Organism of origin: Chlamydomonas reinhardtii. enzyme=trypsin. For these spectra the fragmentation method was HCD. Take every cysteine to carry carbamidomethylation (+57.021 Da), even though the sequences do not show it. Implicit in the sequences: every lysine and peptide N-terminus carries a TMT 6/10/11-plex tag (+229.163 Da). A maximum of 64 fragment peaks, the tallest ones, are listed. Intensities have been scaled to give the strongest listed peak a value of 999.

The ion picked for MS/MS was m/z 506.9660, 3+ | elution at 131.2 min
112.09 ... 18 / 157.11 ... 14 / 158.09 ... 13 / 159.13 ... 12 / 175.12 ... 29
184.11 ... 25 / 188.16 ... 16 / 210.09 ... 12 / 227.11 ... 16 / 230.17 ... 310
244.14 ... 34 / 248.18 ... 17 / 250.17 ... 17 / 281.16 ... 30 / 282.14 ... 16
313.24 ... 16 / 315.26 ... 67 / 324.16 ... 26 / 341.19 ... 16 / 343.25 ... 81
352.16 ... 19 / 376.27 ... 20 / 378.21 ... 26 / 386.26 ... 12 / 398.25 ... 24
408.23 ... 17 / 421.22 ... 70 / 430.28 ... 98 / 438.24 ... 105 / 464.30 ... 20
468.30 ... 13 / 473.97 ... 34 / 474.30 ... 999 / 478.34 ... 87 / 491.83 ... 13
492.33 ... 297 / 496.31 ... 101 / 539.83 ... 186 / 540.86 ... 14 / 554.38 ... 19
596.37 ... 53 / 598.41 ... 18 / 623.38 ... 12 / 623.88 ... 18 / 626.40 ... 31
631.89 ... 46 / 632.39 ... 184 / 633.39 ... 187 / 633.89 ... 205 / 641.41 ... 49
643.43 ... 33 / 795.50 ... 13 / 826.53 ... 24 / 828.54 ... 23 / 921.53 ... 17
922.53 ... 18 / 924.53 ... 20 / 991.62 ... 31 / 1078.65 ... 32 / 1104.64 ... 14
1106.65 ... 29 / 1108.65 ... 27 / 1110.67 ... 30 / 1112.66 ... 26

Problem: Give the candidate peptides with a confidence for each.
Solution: ISPVKPPS[Phospho]R, 99%

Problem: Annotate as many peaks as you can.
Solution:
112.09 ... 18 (Imm-R-NH3) / 157.11 ... 14 (y1-H2O+) / 158.09 ... 13 (y1-NH3+) / 159.13 ... 12 (unassigned) / 175.12 ... 29 (y1+)
184.11 ... 25 (unassigned) / 188.16 ... 16 (unassigned) / 210.09 ... 12 (unassigned) / 227.11 ... 16 (unassigned) / 230.17 ... 310 (cleaved tag)
244.14 ... 34 (y2-H3PO4+) / 248.18 ... 17 (unassigned) / 250.17 ... 17 (unassigned) / 281.16 ... 30 (unassigned) / 282.14 ... 16 (unassigned)
313.24 ... 16 (unassigned) / 315.26 ... 67 (a1+) / 324.16 ... 26 (unassigned) / 341.19 ... 16 (y3-H3PO4+) / 343.25 ... 81 (b1+)
352.16 ... 19 (unassigned) / 376.27 ... 20 (unassigned) / 378.21 ... 26 (unassigned) / 386.26 ... 12 (unassigned) / 398.25 ... 24 (y5-H3PO4++)
408.23 ... 17 (unassigned) / 421.22 ... 70 (unassigned) / 430.28 ... 98 (b2+) / 438.24 ... 105 (y4-H3PO4+) / 464.30 ... 20 (unassigned)
468.30 ... 13 (unassigned) / 473.97 ... 34 (unassigned) / 474.30 ... 999 (prec-H3PO4+++) / 478.34 ... 87 (unassigned) / 491.83 ... 13 (unassigned)
492.33 ... 297 (b5++) / 496.31 ... 101 (y7-H3PO4++) / 539.83 ... 186 (y8-H3PO4++) / 540.86 ... 14 (b6++) / 554.38 ... 19 (internal PVK)
596.37 ... 53 (unassigned) / 598.41 ... 18 (a4+) / 623.38 ... 12 (unassigned) / 623.88 ... 18 (unassigned) / 626.40 ... 31 (b4+)
631.89 ... 46 (unassigned) / 632.39 ... 184 (unassigned) / 633.39 ... 187 (unassigned) / 633.89 ... 205 (unassigned) / 641.41 ... 49 (internal SPVK)
643.43 ... 33 (unassigned) / 795.50 ... 13 (y5-H3PO4+) / 826.53 ... 24 (unassigned) / 828.54 ... 23 (unassigned) / 921.53 ... 17 (unassigned)
922.53 ... 18 (unassigned) / 924.53 ... 20 (unassigned) / 991.62 ... 31 (y7-H3PO4+) / 1078.65 ... 32 (y8-H3PO4+) / 1104.64 ... 14 (unassigned)
1106.65 ... 29 (unassigned) / 1108.65 ... 27 (unassigned) / 1110.67 ... 30 (unassigned) / 1112.66 ... 26 (unassigned)

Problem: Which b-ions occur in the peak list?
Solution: b1, b2, b4, b5 and b6.